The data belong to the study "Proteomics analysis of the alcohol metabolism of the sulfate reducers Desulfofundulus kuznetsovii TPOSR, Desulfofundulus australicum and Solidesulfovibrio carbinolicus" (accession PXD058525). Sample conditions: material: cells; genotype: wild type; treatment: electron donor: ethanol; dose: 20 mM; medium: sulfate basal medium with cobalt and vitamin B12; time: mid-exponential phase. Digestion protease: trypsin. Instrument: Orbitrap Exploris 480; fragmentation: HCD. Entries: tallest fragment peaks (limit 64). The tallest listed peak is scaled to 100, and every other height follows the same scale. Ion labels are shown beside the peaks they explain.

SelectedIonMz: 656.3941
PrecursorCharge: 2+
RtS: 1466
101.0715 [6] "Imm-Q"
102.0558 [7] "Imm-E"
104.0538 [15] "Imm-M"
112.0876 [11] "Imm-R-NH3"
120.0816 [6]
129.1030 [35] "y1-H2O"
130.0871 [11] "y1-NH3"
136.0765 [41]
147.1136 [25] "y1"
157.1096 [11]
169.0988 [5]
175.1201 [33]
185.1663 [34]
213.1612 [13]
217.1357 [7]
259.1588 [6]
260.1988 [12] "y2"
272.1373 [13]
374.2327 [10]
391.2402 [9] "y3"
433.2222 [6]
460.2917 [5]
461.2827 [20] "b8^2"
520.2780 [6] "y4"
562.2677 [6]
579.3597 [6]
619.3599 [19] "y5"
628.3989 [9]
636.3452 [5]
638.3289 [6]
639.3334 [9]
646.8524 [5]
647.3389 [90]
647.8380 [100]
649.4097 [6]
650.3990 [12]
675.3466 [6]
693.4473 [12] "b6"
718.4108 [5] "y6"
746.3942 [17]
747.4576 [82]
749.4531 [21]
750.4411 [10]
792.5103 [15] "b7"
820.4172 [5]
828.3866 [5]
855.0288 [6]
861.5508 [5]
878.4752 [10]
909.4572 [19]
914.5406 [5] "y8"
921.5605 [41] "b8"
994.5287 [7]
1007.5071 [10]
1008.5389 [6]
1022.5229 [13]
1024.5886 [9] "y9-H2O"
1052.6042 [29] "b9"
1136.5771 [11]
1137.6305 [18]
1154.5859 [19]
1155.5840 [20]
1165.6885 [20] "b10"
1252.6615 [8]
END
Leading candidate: LRQPVVVEMLK - 90%
Backbone bonds with an ion: 7 of 10; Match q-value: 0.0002; Source protein: Class I SAM-dependent methyltransferase (C3Y92_12390, A0A4P6HRP2); Neutral mass: 1310.774 Da; Residues the ladder does not order: L1-Q3, P4-V5
Further peaks fit a co-eluting peptide: RFEELAYLNR [z=2] - y1 (175.1201), b3 (433.2222), b4 (562.2677), b5 (675.3466), y7 (878.4752), b7 (909.4572), b9 (1136.5771), y9 (1154.5859)